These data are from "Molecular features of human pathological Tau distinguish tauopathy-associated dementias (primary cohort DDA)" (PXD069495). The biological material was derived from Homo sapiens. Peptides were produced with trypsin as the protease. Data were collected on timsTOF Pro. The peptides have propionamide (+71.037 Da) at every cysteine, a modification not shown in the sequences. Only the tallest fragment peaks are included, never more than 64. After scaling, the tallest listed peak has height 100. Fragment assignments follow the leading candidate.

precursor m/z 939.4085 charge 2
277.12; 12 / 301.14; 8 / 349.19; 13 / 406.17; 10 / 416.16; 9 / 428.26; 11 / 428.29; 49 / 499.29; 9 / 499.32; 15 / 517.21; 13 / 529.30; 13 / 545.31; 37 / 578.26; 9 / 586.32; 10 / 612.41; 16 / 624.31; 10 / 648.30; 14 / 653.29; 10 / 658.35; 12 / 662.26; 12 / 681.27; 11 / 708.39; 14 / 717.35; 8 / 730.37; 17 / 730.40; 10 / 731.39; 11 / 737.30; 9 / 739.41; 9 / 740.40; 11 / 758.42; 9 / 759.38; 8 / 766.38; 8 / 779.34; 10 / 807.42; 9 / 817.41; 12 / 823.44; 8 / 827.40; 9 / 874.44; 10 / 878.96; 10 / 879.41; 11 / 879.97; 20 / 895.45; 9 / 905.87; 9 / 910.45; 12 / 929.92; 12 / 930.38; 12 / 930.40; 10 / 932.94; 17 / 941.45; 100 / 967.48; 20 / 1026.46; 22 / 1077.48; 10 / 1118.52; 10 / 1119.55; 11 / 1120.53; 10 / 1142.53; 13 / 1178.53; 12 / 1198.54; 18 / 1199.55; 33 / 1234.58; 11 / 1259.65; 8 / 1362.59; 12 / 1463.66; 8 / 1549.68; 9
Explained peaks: 708.39 y6 | 910.45 y8 | 967.48 y9 | 1198.54 y11 | 1549.68 y14 | 416.16 b4 | 517.21 b5 | 737.30 b7 | 662.26 b6-H2O | 930.40 p-H2O++
Proposed sequence: GPCSTYGCGSDSVFEVK
Confidence in the match: 90%
Formula: C79H120N20O29S2; Calculated monoisotopic mass: 1876.7972 Da; Mass error: +2.8 ppm; Share of listed intensity explained: 14%; Bonds covered: 8 of 16; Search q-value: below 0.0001; From protein: Phospholipid scramblase 4 (PLSCR4, Q9NRQ2); Observed mass: 1876.802 Da